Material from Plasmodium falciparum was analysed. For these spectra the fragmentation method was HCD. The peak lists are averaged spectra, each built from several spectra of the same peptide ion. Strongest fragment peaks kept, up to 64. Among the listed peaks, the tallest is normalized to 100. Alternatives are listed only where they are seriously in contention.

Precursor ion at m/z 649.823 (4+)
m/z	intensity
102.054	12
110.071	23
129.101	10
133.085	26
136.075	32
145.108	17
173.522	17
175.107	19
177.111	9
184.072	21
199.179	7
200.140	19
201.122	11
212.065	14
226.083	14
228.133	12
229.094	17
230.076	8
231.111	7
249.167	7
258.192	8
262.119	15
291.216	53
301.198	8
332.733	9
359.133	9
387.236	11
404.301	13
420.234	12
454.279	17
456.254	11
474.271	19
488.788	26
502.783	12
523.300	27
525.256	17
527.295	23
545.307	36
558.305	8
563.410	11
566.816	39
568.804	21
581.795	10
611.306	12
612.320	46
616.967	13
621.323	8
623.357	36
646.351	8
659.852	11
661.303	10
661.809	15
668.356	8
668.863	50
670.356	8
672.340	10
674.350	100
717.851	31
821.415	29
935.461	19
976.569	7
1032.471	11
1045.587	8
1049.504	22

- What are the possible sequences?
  {"(itraq4)-LESAEFNNIISC(cam)S(ph)NETK(itraq4)K(itraq4)": 0.95}

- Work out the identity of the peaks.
  291.216  y1
563.410  y2
332.733  y3++
454.279  y5++
661.303  y8++
717.851  y9++
258.192  b1
387.236  b2
474.271  b3
545.307  b4
674.350  b5
821.415  b6
935.461  b7
1049.504  b8
976.569  y6-H3PO4
488.788  y6-H3PO4++
568.804  y7-H3PO4++
612.320  y8-H3PO4++
668.863  y9-H3PO4++
456.254  b3-H2O
527.295  b4-H2O
1032.471  b8-NH3
646.351  a5
200.140  int(NI-CO)
201.122  int(IS)
228.133  int(NI)
229.094  int(NN)
262.119  int(FN)
102.054  E immonium
145.108  tag ion
661.809  y8++ 13C

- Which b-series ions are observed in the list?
  b1, b2, b3, b4, b5, b6, b7 and b8.

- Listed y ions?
  y1, y2, y3, y5, y8 and y9.